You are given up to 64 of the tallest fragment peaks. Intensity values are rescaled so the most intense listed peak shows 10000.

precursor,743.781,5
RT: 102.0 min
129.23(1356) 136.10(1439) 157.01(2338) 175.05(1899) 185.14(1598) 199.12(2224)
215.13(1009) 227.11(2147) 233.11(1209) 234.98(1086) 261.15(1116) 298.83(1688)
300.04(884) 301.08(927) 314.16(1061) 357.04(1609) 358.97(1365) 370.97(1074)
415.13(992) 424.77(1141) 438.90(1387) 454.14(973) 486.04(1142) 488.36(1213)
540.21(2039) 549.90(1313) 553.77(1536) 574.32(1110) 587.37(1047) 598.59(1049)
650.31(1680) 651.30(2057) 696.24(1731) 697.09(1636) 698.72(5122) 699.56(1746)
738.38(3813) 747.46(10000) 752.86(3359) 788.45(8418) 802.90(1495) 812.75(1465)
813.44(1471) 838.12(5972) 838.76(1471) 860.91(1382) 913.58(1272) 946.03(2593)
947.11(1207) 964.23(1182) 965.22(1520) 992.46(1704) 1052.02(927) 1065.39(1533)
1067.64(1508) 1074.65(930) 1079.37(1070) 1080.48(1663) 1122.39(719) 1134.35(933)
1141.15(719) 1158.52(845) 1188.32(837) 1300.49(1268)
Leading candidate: ALEATIEHIRQELAVFSSPEPPPHTSTPEDFIR (99%)
Elemental formula: C166H256N44O53 | Calculated mass: 3713.8689 Da | Backbone bonds with an ion: 12 of 32 | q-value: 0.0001 | Measured neutral mass: 3713.869 Da | Order not shown by the fragments: A1-L2, A4-T5, I6-E12, F16-E20, P23-H24, S26-I32
Marked peaks: y1 at 175.05, y8 at 964.23, y9 at 1065.39, y11^2 at 650.31, y13^2 at 747.46, b2 at 185.14, b3 at 314.16, b5 at 486.04, b12^2 at 696.24, b13^2 at 752.86, b14^2 at 788.45, b15^2 at 838.12, b17-H2O^2 at 946.03, a2 or y1-H2O at 157.01, b19^3 or y12^2 at 698.72

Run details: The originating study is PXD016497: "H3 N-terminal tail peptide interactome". Sample organism: Xenopus laevis. Peptides were generated by digestion with trypsin. Recorded with HCD fragmentation (instrument: Orbitrap Fusion). The fragment scans are low resolution (about ±0.5 m/z).